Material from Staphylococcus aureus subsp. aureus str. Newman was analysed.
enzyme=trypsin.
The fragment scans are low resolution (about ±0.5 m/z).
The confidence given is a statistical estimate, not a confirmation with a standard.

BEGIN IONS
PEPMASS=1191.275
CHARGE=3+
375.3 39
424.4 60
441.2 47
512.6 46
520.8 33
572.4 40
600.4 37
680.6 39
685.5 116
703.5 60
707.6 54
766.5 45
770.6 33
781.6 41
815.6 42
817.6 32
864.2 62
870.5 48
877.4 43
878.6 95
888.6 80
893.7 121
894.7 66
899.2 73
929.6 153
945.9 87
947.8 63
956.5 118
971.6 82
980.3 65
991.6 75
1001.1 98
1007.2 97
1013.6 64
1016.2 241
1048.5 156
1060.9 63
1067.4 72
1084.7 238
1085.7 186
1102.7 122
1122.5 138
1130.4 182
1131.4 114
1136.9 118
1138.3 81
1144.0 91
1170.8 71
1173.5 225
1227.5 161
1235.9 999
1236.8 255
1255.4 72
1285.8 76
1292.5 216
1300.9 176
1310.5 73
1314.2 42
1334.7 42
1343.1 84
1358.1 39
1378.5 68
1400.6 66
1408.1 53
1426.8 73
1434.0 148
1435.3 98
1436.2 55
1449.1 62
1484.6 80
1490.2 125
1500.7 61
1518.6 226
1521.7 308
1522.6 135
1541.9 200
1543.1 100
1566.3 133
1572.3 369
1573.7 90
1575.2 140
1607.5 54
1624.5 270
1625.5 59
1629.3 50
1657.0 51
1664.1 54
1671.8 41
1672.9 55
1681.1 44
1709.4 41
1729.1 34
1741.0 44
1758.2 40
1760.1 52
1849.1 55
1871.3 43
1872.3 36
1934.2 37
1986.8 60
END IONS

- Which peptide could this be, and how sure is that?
  AASSLTGDNATIPNHK[Label:13C(6)15N(2)]DITDQLDYEGELGIVIGK[Label:13C(6)15N(2)]
Probability: 0.99
Alternative assignments: none

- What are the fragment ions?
  y4 (424.4) | b8-H2O (685.5) | b8 (703.5) | b9 (817.6) | b10 (888.6) | y9 (893.7) | y9 13C (894.7) | b11-H2O (971.6) | b20^2 (1016.2) | y29^3 (1048.5) | b12-H2O (1084.7) | b12-H2O 13C (1085.7) | b12 (1102.7) | y20^2 (1130.4) | b22^2 (1136.9) | y22^2 (1235.9) | y23^2 (1292.5) | y12 (1300.9) | y24^2 (1343.1) | y25^2 (1378.5) | b29^2 (1518.6) | y28^2 (1521.7) | y14 (1541.9) | y14 13C (1543.1) | b30^2 (1575.2) | b31^2 (1624.5) | y15 (1657.0) | b32^2 (1681.1) | b33^2 (1709.4) | y16-NH3 (1741.0) | y16 (1758.2) | y17 (1871.3) | y17 13C (1872.3)

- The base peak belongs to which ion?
  m/z 1235.9 is y22^2: the last 22 residues (PNHKDITDQLDYEGELGIVIGK), charge 2+.

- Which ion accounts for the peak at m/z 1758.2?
  m/z: 1758.2 | Ion: y16 | Description: the last 16 residues (TDQLDYEGELGIVIGK), charge 1+